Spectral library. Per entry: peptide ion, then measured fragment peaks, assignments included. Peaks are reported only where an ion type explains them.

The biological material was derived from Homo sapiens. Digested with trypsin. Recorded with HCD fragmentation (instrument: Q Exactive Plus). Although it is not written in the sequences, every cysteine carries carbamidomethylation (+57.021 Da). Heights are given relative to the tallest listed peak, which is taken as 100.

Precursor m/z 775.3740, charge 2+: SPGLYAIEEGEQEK
101.071	6	imm Q
102.055	10	imm E
129.102	23	y1-H2O
130.086	8	y1-NH3
136.076	33	imm Y
147.113	13	y1
155.082	20	int. PG
157.097	28	a2
185.092	29	b2
187.071	10	int. EG
224.102	14	b3-H2O
235.108	7	int. YA
240.098	9	int. EQ-H2O
242.113	100	b3
258.110	6	int. EQ
258.145	7	y2-H2O
268.165	24	int. PGL
276.157	6	y2
327.202	55	a4
334.176	8	int. GLY
337.187	10	b4-H2O
355.197	26	b4
386.203	11	y3-H2O
387.188	11	y3-NH3
404.211	11	y3
431.231	7	int. PGLY
490.263	9	a5
500.249	10	b5-H2O
502.266	9	int. PGLYA
518.261	10	b5
533.261	6	y4
571.287	10	b6-H2O
589.297	9	b6
590.278	35	y5
719.320	24	y6
830.352	14	y7-H2O
848.360	38	y7
960.475	8	b9
961.447	41	y8
1032.483	55	y9
1195.545	51	y10
1365.644	15	y12
Assignment confidence: high

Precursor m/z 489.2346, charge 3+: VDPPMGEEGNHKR
102.055	26	imm E
104.053	15	imm M
110.071	100	imm H
112.087	11	imm R-NH3
158.092	9	y1-NH3
175.119	77	y1
187.108	29	a2
215.103	23	b2
303.213	8	y2
385.516	22	y10+++
417.867	61	y11+++
463.728	20	y8++
529.245	32	y9++
569.261	22	y10-NH3++
577.772	98	y10++
611.343	15	y5
626.297	66	y11++
740.380	12	y6
926.444	40	y8
1057.487	20	y9
1154.539	13	y10
Assignment confidence: high

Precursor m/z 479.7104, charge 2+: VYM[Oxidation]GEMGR
102.055	7	imm E
104.053	6	imm M
112.087	4	imm R-NH3
136.076	100	imm Y
158.092	5	y1-NH3
175.119	22	y1
232.140	4	y2
235.144	68	a2
263.138	18	b2
363.180	8	y3
549.244	32	y5
632.281	71	y6-CH4SO
696.278	38	y6
795.345	19	y7-CH4SO
859.342	7	y7
Assignment confidence: fairly high

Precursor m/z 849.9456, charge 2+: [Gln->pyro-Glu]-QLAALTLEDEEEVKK
102.055	8	imm E
129.102	23	y1-H2O
147.112	13	y1
187.144	15	int. LT-CO
197.128	10	a2
215.138	17	int. LT
243.133	11	int. LE
268.165	27	a3
275.208	13	y2
286.176	7	int. ALT
296.159	91	b3
339.202	30	a4
367.196	100	b4
480.278	12	b5
503.316	12	y4
563.316	25	b6-H2O
581.328	20	b6
632.349	9	y5
761.399	10	y6
876.423	19	y7
987.444	9	y8-H2O
1005.465	34	y8
1118.546	26	y9
1219.598	41	y10
1332.669	11	y11
Assignment confidence: high